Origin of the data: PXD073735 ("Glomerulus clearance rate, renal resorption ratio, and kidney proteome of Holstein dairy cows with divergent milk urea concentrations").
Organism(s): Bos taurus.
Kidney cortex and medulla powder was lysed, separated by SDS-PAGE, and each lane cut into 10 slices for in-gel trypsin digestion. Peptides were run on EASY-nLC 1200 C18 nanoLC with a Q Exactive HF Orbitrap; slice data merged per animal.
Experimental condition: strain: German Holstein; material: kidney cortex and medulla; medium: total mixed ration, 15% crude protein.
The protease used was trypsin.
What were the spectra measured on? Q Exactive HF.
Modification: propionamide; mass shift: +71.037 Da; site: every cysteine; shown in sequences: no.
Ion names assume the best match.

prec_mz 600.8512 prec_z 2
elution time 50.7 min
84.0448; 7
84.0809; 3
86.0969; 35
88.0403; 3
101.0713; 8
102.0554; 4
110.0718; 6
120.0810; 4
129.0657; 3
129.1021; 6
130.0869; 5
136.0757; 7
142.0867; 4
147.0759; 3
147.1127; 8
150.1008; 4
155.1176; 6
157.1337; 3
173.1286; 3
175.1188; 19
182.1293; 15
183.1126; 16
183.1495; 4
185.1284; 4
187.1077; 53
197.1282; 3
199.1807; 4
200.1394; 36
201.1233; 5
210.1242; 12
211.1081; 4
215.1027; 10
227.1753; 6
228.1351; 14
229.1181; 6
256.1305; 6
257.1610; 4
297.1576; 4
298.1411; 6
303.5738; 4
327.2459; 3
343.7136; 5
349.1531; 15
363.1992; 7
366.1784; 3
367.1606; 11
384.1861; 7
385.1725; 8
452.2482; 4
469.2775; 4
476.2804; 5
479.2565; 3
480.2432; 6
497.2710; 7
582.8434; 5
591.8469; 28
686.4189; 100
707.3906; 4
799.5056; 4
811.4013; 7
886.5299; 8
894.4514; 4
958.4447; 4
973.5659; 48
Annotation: 175.1188 y1 | 363.1992 y3 | 476.2804 y4 | 686.4189 y6 | 343.7136 y6(2+) | 799.5056 y7 | 886.5299 y8 | 973.5659 y9 | 228.1351 b2 | 210.1242 b2-H2O | 211.1081 b2-NH3 | 297.1576 b3-H2O | 298.1411 b3-NH3 | 384.1861 b4-H2O | 385.1725 b4-NH3 | 497.2710 b5-H2O | 101.0713 a1 | 200.1394 a2 | 591.8469 p-H2O(2+) | 173.1286 int. SI-CO | 183.1126 int. SI-H2O | 187.1077 int. VS | 199.1807 int. II-CO | 201.1233 int. SI | 227.1753 int. II | 84.0448 Imm-Q-NH3 | 86.0969 Imm-L/I
Potential peptides:
* QVSSIPIISTR, 99%
Modifications: none | Chemical formula: C52H93N15O17 | Error: +0.4 ppm | Organism: Bos taurus